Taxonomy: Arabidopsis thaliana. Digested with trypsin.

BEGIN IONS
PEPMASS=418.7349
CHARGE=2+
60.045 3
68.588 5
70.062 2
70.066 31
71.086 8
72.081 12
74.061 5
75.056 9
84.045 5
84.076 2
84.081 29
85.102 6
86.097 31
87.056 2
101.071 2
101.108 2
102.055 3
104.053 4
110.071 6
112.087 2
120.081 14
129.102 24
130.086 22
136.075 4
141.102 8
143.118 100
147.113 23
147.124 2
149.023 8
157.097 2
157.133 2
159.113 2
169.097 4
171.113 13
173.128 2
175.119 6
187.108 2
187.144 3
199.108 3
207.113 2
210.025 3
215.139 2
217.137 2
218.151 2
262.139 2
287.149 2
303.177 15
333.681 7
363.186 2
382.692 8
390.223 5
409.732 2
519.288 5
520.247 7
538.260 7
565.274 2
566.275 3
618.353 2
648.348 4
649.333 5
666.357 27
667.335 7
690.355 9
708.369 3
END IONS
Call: GIFRTDK
Confidence: confident
Modified residues: none
Formula: C37H61N11O11
Calculated monoisotopic mass: 835.4552 Da
Precursor mass error: +0.1 ppm
Explained intensity: 62%
Bonds covered: 6 of 6
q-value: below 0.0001
Precursor neutral mass: 835.455 Da
Peak annotations: 74.061 imm T; 84.081 imm K-NH3; 86.097 imm L/I; 101.108 imm K; 112.087 imm R-NH3; 120.081 imm F; 129.102 y1-H2O; 130.086 y1-NH3; 143.118 a2; 147.113 y1; 171.113 b2; 262.139 y2; 333.681 y5++; 363.186 y3; 390.223 y6++; 409.732 parent-H2O++; 519.288 y4; 520.247 int(FRTD); 648.348 y5-H2O; 649.333 y5-NH3; 666.357 y5; 690.355 b6